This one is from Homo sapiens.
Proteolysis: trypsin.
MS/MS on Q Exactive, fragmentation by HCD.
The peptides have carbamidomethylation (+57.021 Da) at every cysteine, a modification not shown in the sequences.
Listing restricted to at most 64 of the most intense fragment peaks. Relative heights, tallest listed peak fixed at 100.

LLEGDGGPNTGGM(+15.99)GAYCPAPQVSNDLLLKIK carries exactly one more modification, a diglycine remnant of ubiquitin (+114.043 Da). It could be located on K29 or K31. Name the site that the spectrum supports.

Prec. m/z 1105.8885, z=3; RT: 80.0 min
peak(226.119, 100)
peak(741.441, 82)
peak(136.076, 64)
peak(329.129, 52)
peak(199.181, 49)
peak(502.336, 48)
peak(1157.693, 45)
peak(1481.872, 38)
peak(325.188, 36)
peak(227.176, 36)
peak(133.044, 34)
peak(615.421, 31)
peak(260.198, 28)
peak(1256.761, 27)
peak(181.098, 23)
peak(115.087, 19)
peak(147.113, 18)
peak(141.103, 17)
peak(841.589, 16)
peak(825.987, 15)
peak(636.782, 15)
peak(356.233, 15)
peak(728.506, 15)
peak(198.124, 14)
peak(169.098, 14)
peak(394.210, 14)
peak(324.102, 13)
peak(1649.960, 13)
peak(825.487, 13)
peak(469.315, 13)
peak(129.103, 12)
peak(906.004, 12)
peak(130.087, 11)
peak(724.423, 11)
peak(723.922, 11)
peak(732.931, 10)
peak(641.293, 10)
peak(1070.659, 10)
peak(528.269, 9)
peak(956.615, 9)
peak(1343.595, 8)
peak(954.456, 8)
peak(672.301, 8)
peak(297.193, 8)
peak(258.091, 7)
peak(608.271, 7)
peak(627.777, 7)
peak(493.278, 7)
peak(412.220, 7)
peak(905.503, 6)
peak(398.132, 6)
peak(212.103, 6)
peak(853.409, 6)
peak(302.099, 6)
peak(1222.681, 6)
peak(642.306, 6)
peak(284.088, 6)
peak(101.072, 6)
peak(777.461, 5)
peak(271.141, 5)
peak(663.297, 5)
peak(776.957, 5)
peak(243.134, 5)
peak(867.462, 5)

Checked against y1 at 147.113 and y2 at 260.198: K29 fits, no fit for K31. The modification sits at K29, so the peptide is LLEGDGGPNTGGM(+15.99)GAYCPAPQVSNDLLLK(+114.04)IK.

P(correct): 99%
Marked peaks:
- imm. Q, 101.072
- y1-H2O, 129.103
- y1-NH3, 130.087
- imm. C(cam), 133.044
- imm. Y, 136.076
- internal PA-CO, 141.103
- y1, 147.113
- internal PA, 169.098
- internal PQ-CO, 198.124
- a2, 199.181
- internal PN, 212.103
- internal PQ, 226.119
- b2, 227.176
- internal LE, 243.134
- internal CP, 258.091
- y2, 260.198
- internal EGD-H2O, 284.088
- internal EGD, 302.099
- internal YC, 324.102
- internal PQV, 325.188
- internal CPA, 329.129
- internal LK(+114.04), 356.233
- internal PAPQ, 394.210
- internal PQVS, 412.220
- internal LLK(+114.04), 469.315
- internal PAPQV, 493.278
- y3, 502.336
- b5, 528.269
- y4, 615.421
- internal PQVSND, 641.293
- b7, 642.306
- y5, 728.506
- y12-NH3^2+, 732.931
- y12^2+, 741.441
- y13^2+, 776.957
- y13^2+ isotope, 777.461
- y14^2+, 825.487
- y14^2+ isotope, 825.987
- y6, 841.589
- b9, 853.409
- y15^2+, 905.503
- y15^2+ isotope, 906.004
- b10, 954.456
- y7, 956.615
- y8, 1070.659
- y9, 1157.693
- y10, 1256.761
- b15, 1343.595
- y12, 1481.872
- y14, 1649.960